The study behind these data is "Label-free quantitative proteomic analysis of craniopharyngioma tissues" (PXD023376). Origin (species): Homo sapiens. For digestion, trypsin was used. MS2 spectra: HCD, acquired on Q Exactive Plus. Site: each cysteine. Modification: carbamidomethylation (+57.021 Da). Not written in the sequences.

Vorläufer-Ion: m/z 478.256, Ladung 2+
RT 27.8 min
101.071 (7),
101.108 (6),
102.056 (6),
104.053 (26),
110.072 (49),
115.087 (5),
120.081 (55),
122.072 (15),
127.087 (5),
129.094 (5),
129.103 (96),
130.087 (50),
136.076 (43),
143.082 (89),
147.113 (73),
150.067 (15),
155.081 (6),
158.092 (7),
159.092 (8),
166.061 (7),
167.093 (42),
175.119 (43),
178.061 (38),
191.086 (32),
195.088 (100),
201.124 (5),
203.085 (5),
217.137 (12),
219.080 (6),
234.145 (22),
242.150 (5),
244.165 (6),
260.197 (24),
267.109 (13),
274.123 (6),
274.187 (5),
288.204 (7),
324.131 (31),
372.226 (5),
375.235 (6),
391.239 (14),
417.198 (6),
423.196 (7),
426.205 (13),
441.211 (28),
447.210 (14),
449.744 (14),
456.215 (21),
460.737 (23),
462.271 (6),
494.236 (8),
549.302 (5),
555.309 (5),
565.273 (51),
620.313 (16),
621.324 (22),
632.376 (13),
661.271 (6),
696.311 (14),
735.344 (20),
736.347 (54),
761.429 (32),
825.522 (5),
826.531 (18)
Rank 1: GHEVAAMLK
Confidence: near certain
Mods: none | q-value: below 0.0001 | Measured neutral mass: 954.497 Da
Annotation: 147.113 y1, 260.197 y2, 391.239 y3, 462.271 y4, 632.376 y6, 761.429 y7, 449.744 y8^2, 195.088 b2, 324.131 b3, 423.196 b4, 494.236 b5, 565.273 b6, 696.311 b7, 129.103 y1-18, 130.087 y1-17, 167.093 a2, 242.150 internal-VAA, 274.123 internal-AAM, 101.108 immonium K, 102.056 immonium E, 104.053 immonium M, 110.072 immonium H